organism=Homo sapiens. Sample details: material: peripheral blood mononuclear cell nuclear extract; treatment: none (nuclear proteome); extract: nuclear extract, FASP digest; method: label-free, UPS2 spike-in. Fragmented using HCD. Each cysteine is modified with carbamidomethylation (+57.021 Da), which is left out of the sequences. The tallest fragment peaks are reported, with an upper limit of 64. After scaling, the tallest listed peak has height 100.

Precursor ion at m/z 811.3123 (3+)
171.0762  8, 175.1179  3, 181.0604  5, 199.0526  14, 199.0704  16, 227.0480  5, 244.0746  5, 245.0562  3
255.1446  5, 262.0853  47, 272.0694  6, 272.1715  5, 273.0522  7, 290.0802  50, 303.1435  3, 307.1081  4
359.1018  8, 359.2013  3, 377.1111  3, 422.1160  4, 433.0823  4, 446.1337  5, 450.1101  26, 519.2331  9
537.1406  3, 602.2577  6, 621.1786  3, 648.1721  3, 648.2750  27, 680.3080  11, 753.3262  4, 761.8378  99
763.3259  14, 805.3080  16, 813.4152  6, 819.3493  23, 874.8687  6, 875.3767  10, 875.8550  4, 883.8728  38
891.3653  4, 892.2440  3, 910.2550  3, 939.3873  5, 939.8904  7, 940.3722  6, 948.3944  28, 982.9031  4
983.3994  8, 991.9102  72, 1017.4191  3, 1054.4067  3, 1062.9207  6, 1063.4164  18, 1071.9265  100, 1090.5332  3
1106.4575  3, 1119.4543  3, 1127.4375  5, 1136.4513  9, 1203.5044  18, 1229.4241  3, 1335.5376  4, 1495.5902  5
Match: CECSEEDYRPSQQDECSPR - high, 99%
Modifications: only the fixed ones
Backbone bonds with an ion: 16 of 18
Protein: Integrin beta-3 (ITGB3, P05106)
Protein's organism: Homo sapiens
Measured neutral mass: 2430.915 Da
Residues whose order the peaks leave open: S11-Q12, Q13-D14
Peak annotations: {"y1": 175.1179, "y2-NH3": 255.1446, "a2": 262.0853, "b2-H2O": 272.0694, "y2": 272.1715, "b2": 290.0802, "internal-ECS-H2O": 359.1018, "y3": 359.2013, "internal-ECS": 377.1111, "a3": 422.1160, "b3": 450.1101, "y4": 519.2331, "b4": 537.1406, "y10^2": 602.2577, "b5-H2O": 648.1721, "y5": 648.2750, "y11^2": 680.3080, "y12-NH3^2": 753.3262, "y12^2": 761.8378, "parent-H2O^3": 805.3080, "y13^2": 819.3493, "y14-H2O^2": 874.8687, "y14-H2O^2 iso1": 875.3767, "y14^2": 883.8728, "y7": 891.3653, "b7-H2O": 892.2440, "b7": 910.2550, "y15-H2O^2": 939.3873, "y15-NH3^2": 939.8904, "y15^2": 948.3944, "y16-H2O^2": 982.9031, "y16-NH3^2": 983.3994, "y16^2": 991.9102, "y17-H2O^2": 1062.9207, "y17-NH3^2": 1063.4164, "y17^2": 1071.9265, "y9": 1106.4575, "y18-H2O^2": 1127.4375, "y18^2": 1136.4513, "y10": 1203.5044, "b9": 1229.4241}